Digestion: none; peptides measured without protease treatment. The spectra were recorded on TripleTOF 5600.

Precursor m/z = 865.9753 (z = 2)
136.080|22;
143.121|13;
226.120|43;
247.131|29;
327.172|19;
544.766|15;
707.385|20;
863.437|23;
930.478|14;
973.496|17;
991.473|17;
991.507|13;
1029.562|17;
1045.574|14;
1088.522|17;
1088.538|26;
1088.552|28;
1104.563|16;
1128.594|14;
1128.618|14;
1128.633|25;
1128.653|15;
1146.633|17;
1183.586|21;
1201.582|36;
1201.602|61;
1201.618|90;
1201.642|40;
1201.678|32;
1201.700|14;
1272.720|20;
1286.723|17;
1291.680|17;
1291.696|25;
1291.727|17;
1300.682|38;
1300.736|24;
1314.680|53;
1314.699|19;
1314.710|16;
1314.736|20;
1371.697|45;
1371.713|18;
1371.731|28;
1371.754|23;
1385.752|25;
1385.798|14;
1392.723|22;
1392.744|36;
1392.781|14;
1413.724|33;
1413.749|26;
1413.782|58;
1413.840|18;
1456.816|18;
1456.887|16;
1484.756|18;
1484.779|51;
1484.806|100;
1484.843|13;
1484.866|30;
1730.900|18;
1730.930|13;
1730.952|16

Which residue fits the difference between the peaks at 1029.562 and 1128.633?
The separation is 99.071, consistent with valine (V) at residue mass 99.068.

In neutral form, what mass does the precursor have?
1729.936 Da, which is the difference m/z − 1.00728 multiplied by 2.

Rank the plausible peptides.
LPQTYVVREDLVAVE - near certain

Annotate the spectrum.
1484.806,b13
1201.618,b10
1413.782,b12
1392.744,y12
247.131,y2
1291.696,y11
1128.633,y10
707.385,b12++
1456.816,a13
1029.562,y9
1286.723,a11
1314.710,b11
1730.930,precursor